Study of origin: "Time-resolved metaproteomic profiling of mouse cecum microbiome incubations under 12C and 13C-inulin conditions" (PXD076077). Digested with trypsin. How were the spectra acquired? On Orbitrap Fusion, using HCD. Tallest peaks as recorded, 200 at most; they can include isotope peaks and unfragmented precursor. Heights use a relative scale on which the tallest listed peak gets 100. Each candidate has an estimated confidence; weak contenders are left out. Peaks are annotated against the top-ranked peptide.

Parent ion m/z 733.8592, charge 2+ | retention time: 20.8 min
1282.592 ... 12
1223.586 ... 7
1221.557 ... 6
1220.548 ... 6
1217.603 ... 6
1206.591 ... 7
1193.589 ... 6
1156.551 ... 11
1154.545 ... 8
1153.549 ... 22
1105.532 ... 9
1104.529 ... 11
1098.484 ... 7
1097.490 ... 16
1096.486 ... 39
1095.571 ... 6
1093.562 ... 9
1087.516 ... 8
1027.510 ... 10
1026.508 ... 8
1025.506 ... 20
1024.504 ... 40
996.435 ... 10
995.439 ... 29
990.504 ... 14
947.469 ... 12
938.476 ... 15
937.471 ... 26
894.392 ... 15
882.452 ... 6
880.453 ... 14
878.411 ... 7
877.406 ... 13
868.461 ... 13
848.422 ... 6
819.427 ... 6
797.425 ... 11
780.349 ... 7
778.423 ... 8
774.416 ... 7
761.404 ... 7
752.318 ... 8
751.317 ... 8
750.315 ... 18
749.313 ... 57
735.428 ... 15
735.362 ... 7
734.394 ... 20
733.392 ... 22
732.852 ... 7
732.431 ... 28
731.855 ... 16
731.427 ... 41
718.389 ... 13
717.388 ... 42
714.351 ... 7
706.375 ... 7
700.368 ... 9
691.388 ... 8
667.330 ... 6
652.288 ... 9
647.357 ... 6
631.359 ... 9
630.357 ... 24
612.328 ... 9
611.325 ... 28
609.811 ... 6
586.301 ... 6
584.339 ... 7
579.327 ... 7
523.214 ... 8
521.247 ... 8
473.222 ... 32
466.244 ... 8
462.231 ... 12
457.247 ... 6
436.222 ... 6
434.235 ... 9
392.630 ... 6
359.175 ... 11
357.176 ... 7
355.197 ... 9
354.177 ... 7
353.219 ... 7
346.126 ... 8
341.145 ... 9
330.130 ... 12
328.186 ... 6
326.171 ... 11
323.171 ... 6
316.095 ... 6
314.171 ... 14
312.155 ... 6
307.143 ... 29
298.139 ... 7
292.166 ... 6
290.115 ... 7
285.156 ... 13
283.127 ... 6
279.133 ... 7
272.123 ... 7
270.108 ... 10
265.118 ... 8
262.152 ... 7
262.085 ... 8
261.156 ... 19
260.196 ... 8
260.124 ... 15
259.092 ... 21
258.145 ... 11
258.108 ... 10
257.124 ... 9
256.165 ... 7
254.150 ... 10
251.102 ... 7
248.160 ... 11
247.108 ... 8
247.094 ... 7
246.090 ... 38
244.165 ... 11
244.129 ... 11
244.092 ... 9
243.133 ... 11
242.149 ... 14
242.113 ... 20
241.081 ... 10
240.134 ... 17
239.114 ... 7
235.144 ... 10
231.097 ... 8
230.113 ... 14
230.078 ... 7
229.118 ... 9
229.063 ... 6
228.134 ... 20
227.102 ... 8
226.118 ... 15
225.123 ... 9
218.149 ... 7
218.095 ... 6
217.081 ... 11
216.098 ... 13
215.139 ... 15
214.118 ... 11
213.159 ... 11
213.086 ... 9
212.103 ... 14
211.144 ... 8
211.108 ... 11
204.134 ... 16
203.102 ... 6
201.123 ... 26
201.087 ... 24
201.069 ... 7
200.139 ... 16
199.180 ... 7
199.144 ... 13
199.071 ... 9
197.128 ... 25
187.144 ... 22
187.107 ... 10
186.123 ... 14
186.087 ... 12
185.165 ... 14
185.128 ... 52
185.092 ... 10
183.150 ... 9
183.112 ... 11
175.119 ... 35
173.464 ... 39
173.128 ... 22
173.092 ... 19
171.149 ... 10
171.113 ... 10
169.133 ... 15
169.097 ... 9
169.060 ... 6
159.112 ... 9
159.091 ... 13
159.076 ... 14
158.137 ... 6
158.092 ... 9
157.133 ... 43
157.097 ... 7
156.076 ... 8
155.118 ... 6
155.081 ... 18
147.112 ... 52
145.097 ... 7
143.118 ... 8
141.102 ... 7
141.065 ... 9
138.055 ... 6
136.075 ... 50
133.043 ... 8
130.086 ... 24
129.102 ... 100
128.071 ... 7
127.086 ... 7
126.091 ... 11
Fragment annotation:
- imm Y, 136.075
- a2, 157.133
- y1-NH3, 158.092
- a2 M+1, 158.137
- y1, 175.119
- b2, 185.128
- y2, 262.152
- b3, 314.171
- int AEE, 330.130
- int EES, 346.126
- int SPAT, 357.176
- y6, 630.357
- y6 M+1, 631.359
- y7-NH3, 700.368
- y7, 717.388
- y7 M+1, 718.389
- y8, 880.453
- y9, 937.471
- y9 M+1, 938.476
- y10, 1024.504
- y10 M+1, 1025.506
- y10 M+2, 1026.508
- y10 M+3, 1027.510
- y11, 1153.549
- y11 M+1, 1154.545
- y12, 1282.592
Candidate sequences:
1) IAEESGYSPATVSR | very strong
Calculated mass: 1465.7049 Da
Share of listed intensity explained: 19%
Backbone bonds with an ion: 9 of 13
Precursor neutral mass: 1465.704 Da
Another precursor seems to contribute: TGTLTTNQMSVC[+57.0215]R [z=2] - b2 159.076, b3 260.124, y4 521.247, y5 652.288, y6 780.349, y7 894.392, y8 995.439, y9 1096.486